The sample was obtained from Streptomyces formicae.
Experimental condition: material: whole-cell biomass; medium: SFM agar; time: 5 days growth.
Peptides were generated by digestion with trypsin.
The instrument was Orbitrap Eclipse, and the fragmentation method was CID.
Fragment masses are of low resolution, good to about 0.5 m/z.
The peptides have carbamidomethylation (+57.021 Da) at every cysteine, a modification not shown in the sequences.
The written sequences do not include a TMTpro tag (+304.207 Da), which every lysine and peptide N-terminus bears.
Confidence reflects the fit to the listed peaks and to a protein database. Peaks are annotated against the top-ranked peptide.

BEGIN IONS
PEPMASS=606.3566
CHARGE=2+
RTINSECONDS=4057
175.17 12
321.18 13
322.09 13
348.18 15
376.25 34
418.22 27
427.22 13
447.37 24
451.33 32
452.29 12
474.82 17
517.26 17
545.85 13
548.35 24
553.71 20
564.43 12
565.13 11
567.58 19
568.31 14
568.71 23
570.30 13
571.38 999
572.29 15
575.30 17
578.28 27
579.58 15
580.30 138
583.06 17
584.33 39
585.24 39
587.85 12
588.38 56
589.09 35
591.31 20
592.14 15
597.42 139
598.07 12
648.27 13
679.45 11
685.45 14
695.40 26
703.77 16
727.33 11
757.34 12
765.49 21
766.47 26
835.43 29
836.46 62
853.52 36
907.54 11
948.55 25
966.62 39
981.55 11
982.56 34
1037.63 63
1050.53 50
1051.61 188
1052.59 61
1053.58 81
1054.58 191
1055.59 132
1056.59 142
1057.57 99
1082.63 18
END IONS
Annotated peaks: 376.25 b1+ | 447.37 b2+ | 548.35 b3+ | 597.42 precursor-H2O++ | 695.40 b4+ | 765.49 y7+ | 766.47 b5+ | 835.43 b6-H2O+ | 836.46 y8+ | 853.52 b6+ | 948.55 b7-H2O+ | 966.62 b7+ | 1037.63 b8+
Match: AATFASLAR
Certainty: 90%
Elemental formula: C48[13C]7H91N13[15N]2O15
Monoisotopic mass: 1210.6995 Da
Error: -0.7 ppm
Intensity explained: 16%
Cleavages seen: 8 of 8
Source protein: NACHT domain-containing protein (KY5_1573, A0A291Q4E5)
Protein positions: 765-773
Taxon: Streptomyces formicae
Observed mass: 1210.699 Da
Residues whose order the peaks leave open: none